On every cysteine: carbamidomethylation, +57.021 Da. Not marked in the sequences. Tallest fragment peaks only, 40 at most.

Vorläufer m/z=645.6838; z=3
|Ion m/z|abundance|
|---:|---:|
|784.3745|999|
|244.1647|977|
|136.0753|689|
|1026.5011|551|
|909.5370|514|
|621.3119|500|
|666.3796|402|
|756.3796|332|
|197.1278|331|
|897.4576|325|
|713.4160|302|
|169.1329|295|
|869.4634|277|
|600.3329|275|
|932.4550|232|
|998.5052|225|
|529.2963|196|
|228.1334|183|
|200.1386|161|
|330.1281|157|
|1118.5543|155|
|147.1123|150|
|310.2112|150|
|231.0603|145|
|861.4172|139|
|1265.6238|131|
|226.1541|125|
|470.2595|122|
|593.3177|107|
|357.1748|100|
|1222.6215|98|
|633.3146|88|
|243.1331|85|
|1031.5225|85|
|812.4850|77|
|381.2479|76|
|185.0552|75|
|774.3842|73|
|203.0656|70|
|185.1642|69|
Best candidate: RFGPYYIEPVIAGLDPK
Reliability: 0.99
Modifications: none | Calculated monoisotopic mass: 1934.0302 Da | Precursor error: -0.3 ppm | Backbone bonds with an ion: 10 of 16 | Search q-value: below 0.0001 | Protein: Proteasome subunit beta (PSMB3, A0A671TMQ0) | Position in protein: 96-112 | Neutral mass: 1934.030 Da | Stretches of unproven order: R1-Y5, G13-D15
Assignments:
b6	784.3745
y2	244.1647
immonium Y	136.0753
b8	1026.5011
y9	909.5370
b5	621.3119
a6	756.3796
internal-PV	197.1278
b7	897.4576
y7	713.4160
internal-PV-CO	169.1329
a7	869.4634
y6	600.3329
a8	998.5052
y5	529.2963
y1	147.1123
internal-PVI	310.2112
y2-H2O	226.1541
a5	593.3177
internal-AGLD	357.1748
b10	1222.6215
internal-IE	243.1331
y8	812.4850
internal-PVIA	381.2479

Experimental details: The sample was prepared from Sparus aurata. The sample: material: skin mucus; treatment: repeated net-handling. Enzyme used for proteolysis: trypsin. Run on Q Exactive.